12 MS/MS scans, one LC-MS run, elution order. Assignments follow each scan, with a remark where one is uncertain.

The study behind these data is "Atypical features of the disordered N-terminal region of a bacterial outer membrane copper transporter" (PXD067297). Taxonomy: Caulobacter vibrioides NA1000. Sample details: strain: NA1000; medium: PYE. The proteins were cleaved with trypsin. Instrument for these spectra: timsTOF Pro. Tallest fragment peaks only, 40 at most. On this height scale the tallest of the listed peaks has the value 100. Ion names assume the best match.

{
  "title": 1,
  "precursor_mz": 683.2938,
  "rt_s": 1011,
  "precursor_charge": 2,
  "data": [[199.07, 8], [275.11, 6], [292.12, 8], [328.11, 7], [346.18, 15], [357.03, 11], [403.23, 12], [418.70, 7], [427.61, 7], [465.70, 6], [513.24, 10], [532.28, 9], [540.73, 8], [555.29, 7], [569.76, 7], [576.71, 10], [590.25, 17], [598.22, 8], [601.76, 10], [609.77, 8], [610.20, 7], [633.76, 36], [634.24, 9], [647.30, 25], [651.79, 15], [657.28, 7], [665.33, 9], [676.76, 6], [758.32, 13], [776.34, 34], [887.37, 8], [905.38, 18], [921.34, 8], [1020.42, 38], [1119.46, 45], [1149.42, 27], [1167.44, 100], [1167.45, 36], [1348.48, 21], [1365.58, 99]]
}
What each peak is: 403.23: y3 +RVE | 532.28: y4 +E | 647.30: y5 +D | 776.34: y6 +E | 905.38: y7 +E | 1020.42: y8 +D | 1167.45: y9 +M[Oxidation] | 633.76: y10(2+) +V | 346.18: b3 +VVM[Oxidation] | 590.25: b5 +DE | 1119.46: b9 | 609.77: b10(2+) +V | 758.32: y6-H2O | 887.37: y7-H2O | 1149.42: y9-H2O | 601.76: y10-CH4SO(2+) | 1365.58: precursor
Likeliest peptide: VVM[Oxidation]DEEDERVE [secure]

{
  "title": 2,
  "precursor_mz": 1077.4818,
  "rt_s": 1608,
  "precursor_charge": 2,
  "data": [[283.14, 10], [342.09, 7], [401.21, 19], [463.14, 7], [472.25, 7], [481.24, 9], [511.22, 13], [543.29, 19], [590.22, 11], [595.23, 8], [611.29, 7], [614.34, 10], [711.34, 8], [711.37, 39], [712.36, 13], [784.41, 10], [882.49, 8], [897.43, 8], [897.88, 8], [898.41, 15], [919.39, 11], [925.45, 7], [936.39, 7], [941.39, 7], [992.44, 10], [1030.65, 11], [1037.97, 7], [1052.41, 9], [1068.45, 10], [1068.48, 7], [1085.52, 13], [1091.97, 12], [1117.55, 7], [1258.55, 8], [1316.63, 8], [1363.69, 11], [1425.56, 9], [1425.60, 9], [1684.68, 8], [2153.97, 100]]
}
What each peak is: 401.21: y3 +EPR | 472.25: y4 +A | 543.29: y5 +A | 614.34: y6 +A | 711.37: y7 +P | 897.43: y9 +DA | 1085.52: y11 +TS | 992.44: y18(2+) | 481.24: b4 | 941.39: b8 | 1052.41: b9-NH3 | 1425.60: b13-H2O | 1068.48: precursor-H2O(2+) | 2153.97: precursor
Likeliest peptide: AVFYQ[Deamidated]DDTQTSDAPAAAEPR [favoured] / AVFYQDDTQ[Deamidated]TSDAPAAAEPR [outside chance] / AVFYQDDTQTSDAPAAAEPR picked at isotope +1 [outside chance]

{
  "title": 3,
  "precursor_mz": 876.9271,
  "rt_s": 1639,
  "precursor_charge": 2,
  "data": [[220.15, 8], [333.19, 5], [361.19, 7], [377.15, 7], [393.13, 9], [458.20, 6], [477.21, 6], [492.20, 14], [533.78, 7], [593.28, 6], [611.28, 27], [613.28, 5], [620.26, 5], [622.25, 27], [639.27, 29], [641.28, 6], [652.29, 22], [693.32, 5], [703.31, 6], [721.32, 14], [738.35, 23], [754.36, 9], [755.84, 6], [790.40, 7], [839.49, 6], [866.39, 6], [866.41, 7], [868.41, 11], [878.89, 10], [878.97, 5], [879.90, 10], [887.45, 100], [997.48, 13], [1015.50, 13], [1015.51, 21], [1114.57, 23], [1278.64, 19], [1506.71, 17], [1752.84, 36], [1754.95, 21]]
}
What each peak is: 790.40: y7 | 887.45: y8 +P | 1015.51: y9 +Q | 1114.57: y10 +V | 1506.71: y13 +NDY | 361.19: b3 +VFN | 639.27: b5 +DY | 738.35: b6 +V | 866.41: b7 +Q | 997.48: y9-H2O | 458.20: b4-H2O | 622.25: b5-NH3 | 721.32: b6-NH3 | 333.19: a3 | 611.28: a5 | 868.41: precursor-NH3(2+) | 1752.84: precursor | 377.15: internal FND
Likeliest peptide: VFNDYVQPNTQ[Deamidated]VAEK [uncertain] / VFNDYVQPN[Deamidated]TQVAEK [outside chance]

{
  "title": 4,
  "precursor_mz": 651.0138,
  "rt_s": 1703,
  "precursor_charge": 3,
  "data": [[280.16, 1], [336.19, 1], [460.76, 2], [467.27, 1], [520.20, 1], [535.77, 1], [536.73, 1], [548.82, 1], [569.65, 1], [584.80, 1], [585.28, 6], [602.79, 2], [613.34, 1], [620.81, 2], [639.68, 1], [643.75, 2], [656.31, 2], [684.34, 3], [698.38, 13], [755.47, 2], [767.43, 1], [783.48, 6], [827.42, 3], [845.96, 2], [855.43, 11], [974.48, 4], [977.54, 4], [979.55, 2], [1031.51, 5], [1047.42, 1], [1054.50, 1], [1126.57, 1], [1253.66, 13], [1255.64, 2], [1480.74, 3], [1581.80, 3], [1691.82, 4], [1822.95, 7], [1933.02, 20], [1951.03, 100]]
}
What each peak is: 698.38: y6 | 827.42: y7 +E | 974.48: y8 +F | 1031.51: y9 +G | 584.80: y10(2+) +H | 684.34: y13(2+) +GAA | 1480.74: y14 +L | 1581.80: y15 +T | 855.43: y16(2+) +Q | 1822.95: y17 +I | 783.48: b8 | 460.76: b9(2+) +H | 977.54: b10 +G | 1253.66: b12 +FE | 1691.82: y16-H2O | 1951.03: precursor
Likeliest peptide: KIQTLGAAHGFEPSIRPE [secure]

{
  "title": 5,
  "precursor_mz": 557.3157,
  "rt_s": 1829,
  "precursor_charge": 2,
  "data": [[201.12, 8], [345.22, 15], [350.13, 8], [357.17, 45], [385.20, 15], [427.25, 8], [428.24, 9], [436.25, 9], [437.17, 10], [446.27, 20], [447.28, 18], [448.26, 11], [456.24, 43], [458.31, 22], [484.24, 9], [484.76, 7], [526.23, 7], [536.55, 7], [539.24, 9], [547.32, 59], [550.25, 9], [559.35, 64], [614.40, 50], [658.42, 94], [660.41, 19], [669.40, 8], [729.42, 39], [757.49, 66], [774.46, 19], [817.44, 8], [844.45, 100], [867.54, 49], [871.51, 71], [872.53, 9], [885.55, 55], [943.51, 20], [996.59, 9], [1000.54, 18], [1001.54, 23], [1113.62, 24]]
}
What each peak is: 345.22: y3 +VAR | 458.31: y4 +I | 614.40: y6 +GV | 729.42: y7 +D | 844.45: y8 +D | 943.51: y9 +V | 1000.54: y10 +G | 385.20: b4 | 539.24: b6-H2O | 1113.62: precursor
Likeliest peptide: LGVDDGVIVAR [secure]

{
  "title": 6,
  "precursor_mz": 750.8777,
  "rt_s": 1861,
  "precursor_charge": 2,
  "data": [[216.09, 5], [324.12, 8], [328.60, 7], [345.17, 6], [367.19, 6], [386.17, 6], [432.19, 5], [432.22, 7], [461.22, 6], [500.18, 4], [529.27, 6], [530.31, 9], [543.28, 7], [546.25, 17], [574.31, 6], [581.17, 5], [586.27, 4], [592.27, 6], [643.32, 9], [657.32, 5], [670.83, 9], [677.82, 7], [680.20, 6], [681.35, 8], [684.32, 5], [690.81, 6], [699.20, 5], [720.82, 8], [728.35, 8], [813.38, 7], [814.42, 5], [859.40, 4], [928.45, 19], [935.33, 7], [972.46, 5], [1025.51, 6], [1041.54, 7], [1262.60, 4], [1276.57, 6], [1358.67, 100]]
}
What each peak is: 432.22: y3 +EQR | 529.27: y4 +P | 643.32: y5 +N | 928.45: y8 +DGL | 1041.54: y9 +L | 1358.67: y12 +PGY | 972.46: b10 | 670.83: y12-H2O(2+) | 546.25: internal PGYLD
Likeliest peptide: AAPGYLDGLNPEQR [favoured]

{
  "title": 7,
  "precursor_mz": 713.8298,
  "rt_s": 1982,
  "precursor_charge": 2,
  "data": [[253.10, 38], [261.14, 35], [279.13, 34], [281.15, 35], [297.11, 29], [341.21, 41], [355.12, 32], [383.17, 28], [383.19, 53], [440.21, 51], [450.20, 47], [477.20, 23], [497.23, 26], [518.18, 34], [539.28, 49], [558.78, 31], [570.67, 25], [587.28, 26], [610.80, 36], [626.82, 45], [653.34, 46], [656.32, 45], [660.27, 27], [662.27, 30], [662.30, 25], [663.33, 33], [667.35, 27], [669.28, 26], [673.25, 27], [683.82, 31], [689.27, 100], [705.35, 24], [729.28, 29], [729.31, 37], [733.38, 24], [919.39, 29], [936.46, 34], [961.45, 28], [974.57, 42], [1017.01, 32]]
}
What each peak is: 281.15: y2 +VY | 663.33: y6
Likeliest peptide: GEYTQGAGPGIDVY [uncertain]

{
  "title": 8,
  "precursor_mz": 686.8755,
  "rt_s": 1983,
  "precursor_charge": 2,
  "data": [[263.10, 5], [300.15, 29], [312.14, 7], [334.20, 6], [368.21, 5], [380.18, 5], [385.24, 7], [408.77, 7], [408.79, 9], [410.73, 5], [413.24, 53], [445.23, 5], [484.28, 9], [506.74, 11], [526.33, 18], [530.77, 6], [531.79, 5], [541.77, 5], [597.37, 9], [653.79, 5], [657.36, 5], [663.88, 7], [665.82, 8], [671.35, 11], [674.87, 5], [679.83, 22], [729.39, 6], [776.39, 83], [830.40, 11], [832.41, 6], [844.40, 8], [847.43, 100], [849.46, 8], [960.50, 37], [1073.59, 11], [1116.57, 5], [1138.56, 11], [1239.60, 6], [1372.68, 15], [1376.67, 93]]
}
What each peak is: 776.39: y7 | 847.43: y8 +A | 960.50: y9 +L | 1073.59: y10 +L | 300.15: b3 +IDA | 413.24: b4 +L | 526.33: b5 +L | 597.37: b6 +A | 671.35: y6-H2O | 380.18: y7-NH3(2+) | 830.40: y8-NH3 | 385.24: a4
Likeliest peptide: IDALLASGQSLER [probable]

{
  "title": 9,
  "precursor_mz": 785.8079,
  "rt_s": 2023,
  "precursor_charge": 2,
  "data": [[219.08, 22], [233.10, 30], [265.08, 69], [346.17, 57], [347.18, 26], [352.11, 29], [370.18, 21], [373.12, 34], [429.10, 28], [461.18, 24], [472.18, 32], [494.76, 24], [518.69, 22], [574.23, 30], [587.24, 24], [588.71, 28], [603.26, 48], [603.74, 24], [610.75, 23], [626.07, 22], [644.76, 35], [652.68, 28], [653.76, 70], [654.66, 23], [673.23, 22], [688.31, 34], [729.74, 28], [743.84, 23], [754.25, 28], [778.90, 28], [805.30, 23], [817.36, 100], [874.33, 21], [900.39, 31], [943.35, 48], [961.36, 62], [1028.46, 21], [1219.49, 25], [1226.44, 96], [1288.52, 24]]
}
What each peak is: 265.08: y2 +MD | 352.11: y3 +S | 754.25: y7 | 233.10: b2 +TM | 603.26: b5 +IPC[Carbamidomethyl] | 817.36: b7 +DV | 1219.49: b11 | 900.39: b8-H2O | 1288.52: b12-H2O | 373.12: internal PC[Carbamidomethyl]D
Likeliest peptide: TMIPC[Carbamidomethyl]DVTDDASMD [favoured]

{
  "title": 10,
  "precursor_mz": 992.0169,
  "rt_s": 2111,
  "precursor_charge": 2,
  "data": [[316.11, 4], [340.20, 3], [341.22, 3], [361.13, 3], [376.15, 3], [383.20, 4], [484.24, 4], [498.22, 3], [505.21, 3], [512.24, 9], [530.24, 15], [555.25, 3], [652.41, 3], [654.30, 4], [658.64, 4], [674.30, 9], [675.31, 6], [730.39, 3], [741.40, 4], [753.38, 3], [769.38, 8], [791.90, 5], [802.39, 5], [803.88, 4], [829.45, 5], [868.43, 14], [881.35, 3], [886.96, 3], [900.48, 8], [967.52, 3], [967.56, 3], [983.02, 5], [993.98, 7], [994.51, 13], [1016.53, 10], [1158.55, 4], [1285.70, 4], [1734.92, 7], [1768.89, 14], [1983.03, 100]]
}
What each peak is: 674.30: y7 | 802.39: y8 +K | 1016.53: y10 +TL | 1285.70: y13 +AVV | 1768.89: y18 | 530.24: b5 | 769.38: b8 +PAA | 868.43: b9 +V | 967.52: b10 +V | 1734.92: b18 | 383.20: b4-H2O | 512.24: b5-H2O | 983.02: precursor-H2O(2+) | 1983.03: precursor | 341.22: internal AAVV
Likeliest peptide: TLGEEPAAVVTLKPGAEATE [probable]

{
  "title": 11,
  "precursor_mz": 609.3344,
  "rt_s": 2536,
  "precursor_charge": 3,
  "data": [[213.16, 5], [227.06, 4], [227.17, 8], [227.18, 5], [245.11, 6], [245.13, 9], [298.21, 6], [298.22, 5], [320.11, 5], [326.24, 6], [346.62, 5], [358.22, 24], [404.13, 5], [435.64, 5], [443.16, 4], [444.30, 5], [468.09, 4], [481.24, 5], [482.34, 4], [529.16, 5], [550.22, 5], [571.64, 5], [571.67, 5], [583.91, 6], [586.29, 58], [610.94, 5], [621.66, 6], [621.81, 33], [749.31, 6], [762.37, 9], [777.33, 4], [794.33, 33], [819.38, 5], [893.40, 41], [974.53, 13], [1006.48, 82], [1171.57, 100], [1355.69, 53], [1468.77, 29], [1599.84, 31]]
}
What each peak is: 1171.57: y10 | 586.29: y10(2+) | 621.81: y11(2+) +A | 1355.69: y12 +L | 1468.77: y13 +I | 1599.84: y14 +M | 571.64: y15(3+) +I | 227.18: b2 +LI | 358.22: b3 +M | 245.13: internal IM | 298.21: internal ILA
Likeliest peptide: LIMILAPDEHQAAIYK [probable]

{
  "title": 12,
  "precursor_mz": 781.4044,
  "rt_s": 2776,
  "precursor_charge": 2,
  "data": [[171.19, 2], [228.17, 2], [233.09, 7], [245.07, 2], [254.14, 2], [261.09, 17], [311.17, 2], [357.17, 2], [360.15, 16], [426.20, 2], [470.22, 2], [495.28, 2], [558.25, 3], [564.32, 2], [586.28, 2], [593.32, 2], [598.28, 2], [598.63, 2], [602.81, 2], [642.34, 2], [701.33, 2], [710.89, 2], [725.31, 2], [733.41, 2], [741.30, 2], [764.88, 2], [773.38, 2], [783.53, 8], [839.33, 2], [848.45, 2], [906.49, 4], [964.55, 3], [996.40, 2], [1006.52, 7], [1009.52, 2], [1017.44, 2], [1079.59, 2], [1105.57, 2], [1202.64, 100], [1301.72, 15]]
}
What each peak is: 733.41: y7 | 848.45: y8 +D | 1006.52: y10 +TG | 1105.57: y11 +V | 1202.64: y12 +P | 1301.72: y13 +V | 261.09: b2 +MQ[Deamidated] | 360.15: b3 +V | 593.32: y12-NH3(2+) | 642.34: y13-H2O(2+) | 233.09: a2 | 357.17: internal DAVA
Likeliest peptide: MQ[Deamidated]VPVTGDAVATLMK [favoured]